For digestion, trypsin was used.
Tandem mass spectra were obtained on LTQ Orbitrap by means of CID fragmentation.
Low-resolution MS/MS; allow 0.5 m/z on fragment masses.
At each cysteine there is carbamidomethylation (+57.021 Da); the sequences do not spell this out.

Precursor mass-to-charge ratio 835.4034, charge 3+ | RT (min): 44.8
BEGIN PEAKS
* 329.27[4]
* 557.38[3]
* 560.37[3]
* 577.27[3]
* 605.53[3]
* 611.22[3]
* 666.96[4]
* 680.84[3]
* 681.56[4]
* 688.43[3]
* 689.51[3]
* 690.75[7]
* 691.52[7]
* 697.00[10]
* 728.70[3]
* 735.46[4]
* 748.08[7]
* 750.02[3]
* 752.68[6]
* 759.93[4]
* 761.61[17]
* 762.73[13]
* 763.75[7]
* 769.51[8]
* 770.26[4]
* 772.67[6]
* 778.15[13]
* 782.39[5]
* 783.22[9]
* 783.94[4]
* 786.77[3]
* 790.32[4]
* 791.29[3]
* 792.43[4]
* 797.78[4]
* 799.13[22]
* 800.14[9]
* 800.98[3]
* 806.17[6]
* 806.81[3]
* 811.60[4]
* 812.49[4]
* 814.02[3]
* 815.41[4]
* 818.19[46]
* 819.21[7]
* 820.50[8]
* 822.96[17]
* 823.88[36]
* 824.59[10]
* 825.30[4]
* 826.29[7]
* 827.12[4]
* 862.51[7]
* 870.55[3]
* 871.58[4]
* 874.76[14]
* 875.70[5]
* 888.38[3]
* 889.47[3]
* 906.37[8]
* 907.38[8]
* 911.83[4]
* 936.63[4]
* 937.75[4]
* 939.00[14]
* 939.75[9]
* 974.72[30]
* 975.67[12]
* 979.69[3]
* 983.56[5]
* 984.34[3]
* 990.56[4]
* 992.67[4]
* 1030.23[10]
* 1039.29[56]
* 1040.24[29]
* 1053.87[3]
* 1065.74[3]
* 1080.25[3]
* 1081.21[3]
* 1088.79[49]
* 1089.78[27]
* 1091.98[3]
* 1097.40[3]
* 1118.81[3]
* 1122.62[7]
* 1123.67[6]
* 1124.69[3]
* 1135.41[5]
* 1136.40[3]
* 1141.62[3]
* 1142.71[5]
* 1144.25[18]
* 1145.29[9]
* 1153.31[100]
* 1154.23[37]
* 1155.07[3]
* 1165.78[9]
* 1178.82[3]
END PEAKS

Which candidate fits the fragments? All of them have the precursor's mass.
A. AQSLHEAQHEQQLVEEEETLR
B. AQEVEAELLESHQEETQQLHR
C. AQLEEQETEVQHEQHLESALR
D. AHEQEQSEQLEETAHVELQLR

The peptide is AQEVEAELLESHQEETQQLHR (B). Ion types: b and y; matched: 5 for A, 20 for B, 5 for C and 7 for D.

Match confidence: very strong, 99%
Marked peaks:
782.39  y(6)
697.00  y(11)^2+
761.61  y(12)^2+
818.19  y(13)^2+
874.76  y(14)^2+
939.00  y(15)^2+
974.72  y(16)^2+
1039.29  y(17)^2+
1088.79  y(18)^2+
1153.31  y(19)^2+
329.27  b(3)
870.55  b(8)
983.56  b(9)
1165.78  b(20)^2+
1030.23  y(17)-H2O^2+
1144.25  y(19)-H2O^2+